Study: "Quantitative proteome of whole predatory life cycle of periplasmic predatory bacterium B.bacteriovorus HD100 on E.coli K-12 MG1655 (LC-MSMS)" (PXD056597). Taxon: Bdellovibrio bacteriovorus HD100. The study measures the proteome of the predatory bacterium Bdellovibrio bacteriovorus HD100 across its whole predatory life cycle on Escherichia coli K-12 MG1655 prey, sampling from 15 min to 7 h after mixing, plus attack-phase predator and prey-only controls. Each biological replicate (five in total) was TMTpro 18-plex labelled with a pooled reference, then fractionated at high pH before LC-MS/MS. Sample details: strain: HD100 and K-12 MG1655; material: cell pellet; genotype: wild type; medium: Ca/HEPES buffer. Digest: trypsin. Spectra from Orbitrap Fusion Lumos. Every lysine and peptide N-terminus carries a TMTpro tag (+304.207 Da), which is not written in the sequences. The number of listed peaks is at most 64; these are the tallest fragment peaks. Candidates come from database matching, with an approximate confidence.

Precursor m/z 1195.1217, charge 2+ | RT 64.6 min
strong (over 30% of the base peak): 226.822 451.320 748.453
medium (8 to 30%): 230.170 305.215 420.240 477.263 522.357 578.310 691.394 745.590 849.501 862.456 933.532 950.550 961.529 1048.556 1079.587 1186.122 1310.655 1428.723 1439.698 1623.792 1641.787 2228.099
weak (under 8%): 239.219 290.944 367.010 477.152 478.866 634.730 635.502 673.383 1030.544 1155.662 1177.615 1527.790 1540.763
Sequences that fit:
1. DGTIGNVSFDETTPEAK	near certain
Modified residues: only the fixed ones
Molecular formula: C91[13C]14H167N21[15N]4O37
Monoisotopic mass: 2388.2306 Da
Error: -0.7 ppm
Share of listed intensity explained: 74%
Taxon: Bdellovibrio bacteriovorus
Assigned peaks: {"305.215": "intact tag", "420.240": "b1", "451.320": "y1", "477.263": "b2", "522.357": "y2", "578.310": "b3", "673.383": "b4-H2O", "691.394": "b4", "748.453": "y4", "849.501": "y5", "862.456": "b6", "933.532": "y6-NH3", "950.550": "y6", "961.529": "b7", "1030.544": "b8-H2O", "1048.556": "b8", "1079.587": "y7", "1177.615": "b9-H2O", "1186.122": "precursor-H2O²⁺", "1310.655": "b10", "1428.723": "y10", "1439.698": "b11", "1527.790": "y11", "1540.763": "b12", "1623.792": "b13-H2O", "1641.787": "b13"}